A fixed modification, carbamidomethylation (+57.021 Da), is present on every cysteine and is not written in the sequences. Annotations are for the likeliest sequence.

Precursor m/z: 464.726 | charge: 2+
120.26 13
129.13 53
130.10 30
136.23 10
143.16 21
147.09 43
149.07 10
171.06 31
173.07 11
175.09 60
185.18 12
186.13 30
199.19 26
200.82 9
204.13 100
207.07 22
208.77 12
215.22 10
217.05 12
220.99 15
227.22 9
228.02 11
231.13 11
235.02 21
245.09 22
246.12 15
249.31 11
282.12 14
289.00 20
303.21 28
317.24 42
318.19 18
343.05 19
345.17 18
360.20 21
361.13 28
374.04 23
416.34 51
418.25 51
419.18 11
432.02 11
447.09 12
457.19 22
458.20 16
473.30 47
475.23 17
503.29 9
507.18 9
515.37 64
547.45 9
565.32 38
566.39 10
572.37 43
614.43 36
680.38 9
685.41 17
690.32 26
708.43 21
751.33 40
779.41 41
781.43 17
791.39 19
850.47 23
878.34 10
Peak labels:
147.09,y1 +K
204.13,y2 +G
317.24,y3 +L
418.25,y4 +T
565.32,y5 +F
781.43,y7 +SE
235.02,b2 +M(+15.99)S
129.13,y1-H2O
186.13,y2-H2O
217.05,b2-H2O
207.07,a2
419.18,y4 M+1
566.39,y5 M+1
Match: M(+15.99)SEFTLGK
Certainty: 99%
Other possibilities: -
Mods: oxidation on M1
Elemental formula: C40H65N9O14S
Theoretical neutral mass: 927.4372 Da
Share of listed intensity explained: 29%
Backbone bonds with an ion: 7 of 7
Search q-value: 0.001
From protein: Succinate semialdehyde dehydrogenase (MSMEI_5386, I7G7Z8)
Protein positions: 313-320
Species: Mycolicibacterium smegmatis
Neutral mass: 927.437 Da
Order not shown by the fragments: none

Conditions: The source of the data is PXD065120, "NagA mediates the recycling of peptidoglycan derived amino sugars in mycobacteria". The sample is from Mycolicibacterium smegmatis. Experimental condition: material: whole cells; medium: Middlebrook 7H9; time: mid-exponential phase (OD600 0.8); genotype: nagA deletion mutant. The enzyme used for digestion was trypsin. The instrument used was Orbitrap Fusion. MS2 resolution: low (0.5 m/z tolerance).